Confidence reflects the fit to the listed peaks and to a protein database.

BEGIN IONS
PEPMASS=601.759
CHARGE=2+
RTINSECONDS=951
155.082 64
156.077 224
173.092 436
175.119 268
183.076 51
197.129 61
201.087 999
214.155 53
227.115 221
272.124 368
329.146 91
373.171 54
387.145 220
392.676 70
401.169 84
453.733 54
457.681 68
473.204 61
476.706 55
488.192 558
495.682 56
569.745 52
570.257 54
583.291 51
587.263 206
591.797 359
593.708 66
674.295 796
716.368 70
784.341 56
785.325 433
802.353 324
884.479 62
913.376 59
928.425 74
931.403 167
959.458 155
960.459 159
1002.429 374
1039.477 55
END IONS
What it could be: {"AEAEQSVTC[+57.0215]AH": 0.99}
Molecular formula: C47H75N15O20S
Calculated mass: 1201.5034 Da
Backbone bonds with an ion: 9 of 10
Source protein: Zinc finger ZZ-type and EF-hand domain-containing protein 1 (ZZEF1, O43149)
Location: 708-718
Order not fixed by the main ion series: A1-E2
Identified fragments:
| m/z | ion |
|---|---|
| 156.08 | y(1) |
| 173.09 | a(2) |
| 183.08 | b(2)-H2O |
| 201.09 | b(2) |
| 227.12 | y(2) |
| 272.12 | b(3) |
| 329.15 | int(AEQ) |
| 373.17 | a(4) |
| 387.15 | y(3) |
| 392.68 | y(7)-H2O 2+ |
| 401.17 | b(4) |
| 488.19 | y(4) |
| 587.26 | y(5) |
| 674.30 | y(6) |
| 784.34 | y(7)-H2O |
| 785.33 | y(7)-NH3 |
| 802.35 | y(7) |
| 931.40 | y(8) |
| 1002.43 | y(9) |

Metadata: Organism of origin: Homo sapiens. Sample details: run type: fraction series; strain: Jurkat; material: cell lysate; extract: ubiquitinated peptides (COFRADIC enrichment); method: Q Exactive. Fragmentation = HCD.